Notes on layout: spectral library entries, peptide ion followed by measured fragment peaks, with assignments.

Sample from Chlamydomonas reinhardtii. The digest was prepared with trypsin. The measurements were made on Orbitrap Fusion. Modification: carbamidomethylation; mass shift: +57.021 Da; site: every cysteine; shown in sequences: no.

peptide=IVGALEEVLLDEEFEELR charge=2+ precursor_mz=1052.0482
185.164 29 a2
242.150 10 int. GAL
243.132 9 int. LE
270.180 15 b3
313.224 12 a4
341.218 29 b4
599.300 10
712.388 15 b7
776.168 10
815.599 10
867.460 12
951.438 41 y7
1066.470 59 y8
1179.549 89 y9
1292.634 100 y10
1391.702 41 y11
1520.734 37 y12
1631.785 11 y13-H2O
1649.790 41 y13
1762.875 28 y14
Certainty: 0.99

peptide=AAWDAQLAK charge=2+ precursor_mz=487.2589
68.273 1
84.081 6 imm K-NH3
86.097 6 imm L/I
99.055 5
101.071 7 imm Q
115.087 67 a2
129.102 8 y1-H2O
130.065 7
130.086 6 y1-NH3
132.081 11
143.081 36 b2
147.112 16 y1
159.091 100 imm W
170.060 27
187.071 3 int. DA
187.086 14
200.102 6 int. AQ
200.140 2 y2-H2O
218.149 15 y2
230.129 9 int. AW-CO
242.148 1 int. QL
258.124 8 int. AW
285.086 13
302.113 10 int. WD
313.187 6 int. AQL
315.129 20 int. DAQ
328.128 2
329.160 1 b3
331.233 15 y3
367.197 1
373.149 7 int. AWD
384.223 2 int. AQLA
390.176 1
407.707 61 y7-NH3²⁺
411.186 1
416.219 1 y7²⁺
428.213 10 int. DAQL
441.280 2 y4-H2O
442.266 5 y4-NH3
444.186 1 b4
459.292 7 y4
484.181 5
499.248 6
501.210 5 int. WDAQ
530.328 34 y5
569.269 2
597.267 4
614.290 4
627.349 1 y6-H2O
628.332 3 y6-NH3
645.354 70 y6
668.297 1
685.329 1
831.285 1
831.433 28 y7
902.464 3 y8
Certainty: 0.99